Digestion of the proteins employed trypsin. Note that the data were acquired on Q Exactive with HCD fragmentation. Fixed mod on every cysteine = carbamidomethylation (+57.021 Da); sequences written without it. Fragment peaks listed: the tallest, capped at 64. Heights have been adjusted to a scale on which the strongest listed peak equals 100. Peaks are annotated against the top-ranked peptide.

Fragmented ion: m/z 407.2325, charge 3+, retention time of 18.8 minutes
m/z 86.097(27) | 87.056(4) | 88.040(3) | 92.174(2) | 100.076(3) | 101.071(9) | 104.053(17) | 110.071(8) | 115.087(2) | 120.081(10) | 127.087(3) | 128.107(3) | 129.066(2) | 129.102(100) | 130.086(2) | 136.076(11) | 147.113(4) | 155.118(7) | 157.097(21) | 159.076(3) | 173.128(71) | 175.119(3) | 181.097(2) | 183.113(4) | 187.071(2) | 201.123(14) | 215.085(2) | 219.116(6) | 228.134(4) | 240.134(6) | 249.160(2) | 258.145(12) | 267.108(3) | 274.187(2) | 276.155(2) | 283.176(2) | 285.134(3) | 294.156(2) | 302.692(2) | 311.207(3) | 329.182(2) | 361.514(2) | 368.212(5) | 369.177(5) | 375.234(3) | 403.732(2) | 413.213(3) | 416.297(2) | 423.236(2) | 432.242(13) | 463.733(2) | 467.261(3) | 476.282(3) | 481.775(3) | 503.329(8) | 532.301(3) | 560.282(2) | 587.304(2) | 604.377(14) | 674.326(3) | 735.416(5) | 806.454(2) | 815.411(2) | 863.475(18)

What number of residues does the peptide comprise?
Residue count: 12.

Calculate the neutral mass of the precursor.
Taking the proton mass 1.00728 off the m/z and then multiplying by 3 gives 1218.676 Da.

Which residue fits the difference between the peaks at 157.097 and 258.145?
The gap equals 101.048 and corresponds to threonine (T), which has a residue mass of 101.048.

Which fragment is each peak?
86.10 [immonium L/I]; 101.07 [int. GA-CO]; 104.05 [immonium M]; 129.07 [int. GA]; 129.10 [a_2]; 130.09 [y_1-NH3]; 147.11 [y_1]; 157.10 [b_2]; 173.13 [int. VT-CO]; 183.11 [int. VT-H2O]; 201.12 [int. VT]; 228.13 [int. VGA]; 240.13 [b_3-H2O]; 258.15 [b_3]; 302.69 [y_5^2]; 329.18 [int. TVGA]; 368.21 [y_6^2]; 403.73 [y_7^2]; 416.30 [y_3]; 423.24 [y_8-H2O^2]; 432.24 [y_8^2]; 467.26 [b_6-H2O]; 481.78 [y_9^2]; 503.33 [y_4]; 532.30 [y_10^2]; 604.38 [y_5]; 735.42 [y_6]; 806.45 [y_7]; 863.48 [y_8]

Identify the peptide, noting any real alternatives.
1. GVTVGAMTSLRK - secure, 99%

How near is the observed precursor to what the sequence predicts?
The theoretical m/z is 407.2324, which gives an error of +0.2 ppm.

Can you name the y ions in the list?
y1, y3, y4, y5, y6, y7, y8, y9 and y10.

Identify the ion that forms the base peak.
m/z 129.102, ion a_2, the first 2 residues (GV), charge 1+, minus CO.